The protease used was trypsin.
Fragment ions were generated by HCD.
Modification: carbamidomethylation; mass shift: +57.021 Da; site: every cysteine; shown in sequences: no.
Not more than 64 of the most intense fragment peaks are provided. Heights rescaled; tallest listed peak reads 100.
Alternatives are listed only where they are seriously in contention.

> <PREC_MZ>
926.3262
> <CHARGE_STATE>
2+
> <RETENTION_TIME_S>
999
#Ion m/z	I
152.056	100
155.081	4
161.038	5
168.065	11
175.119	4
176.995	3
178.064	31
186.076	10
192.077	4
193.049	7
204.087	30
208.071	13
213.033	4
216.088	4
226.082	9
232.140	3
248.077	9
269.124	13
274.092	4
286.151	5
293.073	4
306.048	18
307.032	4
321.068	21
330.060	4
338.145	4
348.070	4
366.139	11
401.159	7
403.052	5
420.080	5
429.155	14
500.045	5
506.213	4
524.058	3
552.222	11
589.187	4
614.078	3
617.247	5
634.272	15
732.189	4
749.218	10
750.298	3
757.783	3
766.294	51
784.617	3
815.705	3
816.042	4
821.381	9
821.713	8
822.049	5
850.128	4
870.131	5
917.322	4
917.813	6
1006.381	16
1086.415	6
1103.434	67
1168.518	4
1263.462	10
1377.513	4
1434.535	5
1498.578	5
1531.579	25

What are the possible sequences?
CCPGNCPPCDQNCGR (prob. 99%)

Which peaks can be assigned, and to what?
{"1103.434": "y9", "766.294": "y13(2+)", "1531.579": "y13", "321.068": "b2", "1006.381": "y8", "634.272": "y5", "429.155": "CPGN internal", "269.124": "PGN internal", "552.222": "y9(2+)", "749.218": "b6", "1263.462": "y10", "917.813": "p-NH3(2+)", "1086.415": "y9-NH3", "617.247": "y5-NH3", "1434.535": "y12", "589.187": "b5", "293.073": "a2", "155.081": "PG internal", "917.322": "p-H2O(2+)", "506.213": "y4", "175.119": "y1", "1377.513": "y11", "732.189": "b6-NH3", "757.783": "y13-NH3(2+)", "232.140": "y2"}

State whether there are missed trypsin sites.
Count: 0.

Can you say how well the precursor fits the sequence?
m/z (calc) = 926.3260; error = +0.2 ppm.

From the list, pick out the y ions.
y1, y2, y4, y5, y8, y9, y10, y11, y12 and y13.

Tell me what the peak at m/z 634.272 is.
Ion: y5. m/z: 634.272. Corresponds to the last 5 residues (QNCGR), charge 1+.